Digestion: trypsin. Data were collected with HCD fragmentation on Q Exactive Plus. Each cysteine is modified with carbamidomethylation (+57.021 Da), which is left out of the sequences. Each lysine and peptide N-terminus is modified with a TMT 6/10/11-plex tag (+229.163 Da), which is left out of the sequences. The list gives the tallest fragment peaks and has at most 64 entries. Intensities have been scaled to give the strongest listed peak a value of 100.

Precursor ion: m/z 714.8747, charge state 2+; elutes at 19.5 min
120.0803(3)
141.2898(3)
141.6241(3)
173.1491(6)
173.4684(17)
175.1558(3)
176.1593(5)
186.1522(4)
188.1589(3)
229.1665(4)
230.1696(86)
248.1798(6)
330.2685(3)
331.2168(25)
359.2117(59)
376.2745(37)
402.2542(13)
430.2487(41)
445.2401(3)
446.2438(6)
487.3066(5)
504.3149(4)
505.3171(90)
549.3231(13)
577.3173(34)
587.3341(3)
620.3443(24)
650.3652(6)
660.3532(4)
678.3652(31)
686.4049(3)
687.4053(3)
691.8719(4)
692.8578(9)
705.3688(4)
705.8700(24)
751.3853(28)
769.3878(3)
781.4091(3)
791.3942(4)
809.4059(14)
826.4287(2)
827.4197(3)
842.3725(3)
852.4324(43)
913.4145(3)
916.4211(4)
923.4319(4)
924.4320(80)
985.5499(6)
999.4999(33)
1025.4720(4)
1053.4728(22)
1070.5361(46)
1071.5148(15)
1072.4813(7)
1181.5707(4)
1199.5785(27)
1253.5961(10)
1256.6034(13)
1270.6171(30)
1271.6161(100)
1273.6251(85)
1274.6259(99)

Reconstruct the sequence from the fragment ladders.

Neutral precursor mass: 1427.735 Da, from m/z 714.8747 at charge 2+.

Starting from water plus a proton (19.018), the y series reads from the C-terminus:
y1 376.2745: +357.2567 = K(+229.16)
y2 505.3171: +129.0426 = E
y3 620.3443: +115.0272 = D
y4 751.3853: +131.0410 = M
y5 852.4324: +101.0471 = T
y6 999.4999: +147.0675 = F
y7 1070.5361: +71.0362 = A
Spacing between the final y ion and MH+: 358.21 = E with the terminal +229.16

Starting from a proton (1.007), the b series reads from the N-terminus:
b1 359.2117: +358.2044 = E with the terminal +229.16
b2 430.2487: +71.0370 = A
b3 577.3173: +147.0686 = F
b4 678.3652: +101.0479 = T
b5 809.4059: +131.0407 = M
b6 924.4320: +115.0261 = D
b7 1053.4728: +129.0408 = E
Last b ion to whole peptide (MH+, less water): 357.26 = K(+229.16)

The matching peptide is EAFTMDEK; 1427.737 Da is its calculated mass.

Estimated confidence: 99%
Fragment matches: y2+ = 505.32; intact tag = 230.17; b6+ = 924.43; b1+ = 359.21; y7+ = 1070.54; y5+ = 852.43; b2+ = 430.25; y1+ = 376.27; b3+ = 577.32; y6+ = 999.50; b4+ = 678.37; y4+ = 751.39; a1+ = 331.22; p-H2O++ = 705.87; y3+ = 620.34; b7+ = 1053.47; b5+ = 809.41; a2+ = 402.25; a3+ = 549.32; a4+ = 650.37; y2-H2O+ = 487.31; a7+ = 1025.47; b5-H2O+ = 791.39; b4-H2O+ = 660.35; a5+ = 781.41; F immonium = 120.08